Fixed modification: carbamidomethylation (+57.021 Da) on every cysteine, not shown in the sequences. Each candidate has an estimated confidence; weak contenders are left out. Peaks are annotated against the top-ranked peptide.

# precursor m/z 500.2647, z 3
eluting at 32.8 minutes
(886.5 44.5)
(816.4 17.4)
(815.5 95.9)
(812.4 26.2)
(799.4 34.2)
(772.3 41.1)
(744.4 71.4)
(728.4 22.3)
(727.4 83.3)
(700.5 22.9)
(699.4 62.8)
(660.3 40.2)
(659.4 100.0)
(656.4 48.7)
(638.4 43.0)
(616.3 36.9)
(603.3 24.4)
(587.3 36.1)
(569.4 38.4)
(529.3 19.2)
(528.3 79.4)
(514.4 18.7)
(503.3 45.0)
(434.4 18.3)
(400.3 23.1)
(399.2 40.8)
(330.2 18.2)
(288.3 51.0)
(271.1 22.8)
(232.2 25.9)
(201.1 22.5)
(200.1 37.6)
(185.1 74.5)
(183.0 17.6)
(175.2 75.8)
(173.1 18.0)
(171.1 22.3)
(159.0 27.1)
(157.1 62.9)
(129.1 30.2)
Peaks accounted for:
129.1	a1
157.1	y1-H2O
175.2	y1
200.1	y3++
330.2	y5++
399.2	y3
514.4	y9-H2O++
528.3	y4
529.3	y4 iso1
569.4	b5
656.4	b6
659.4	y5
660.3	y5 iso1
727.4	b7
728.4	b7 iso1
772.3	y6
Candidates:
  RLLADSAIMESHR, probability 99%
Modifications: none
Formula: C62H107N21O20S
Theoretical neutral mass: 1497.7722 Da
Mass error: +0.0 ppm
Protein: Histidine ammonia-lyase (hutH, A0QRN7)
Precursor neutral mass: 1497.772 Da
Order not shown by the fragments: R1-D5, S11-H12

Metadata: This sample is of Mycolicibacterium smegmatis origin. The peptides result from digestion with trypsin. Note that the instrument was Orbitrap Fusion. The fragment scans are low resolution (about ±0.5 m/z).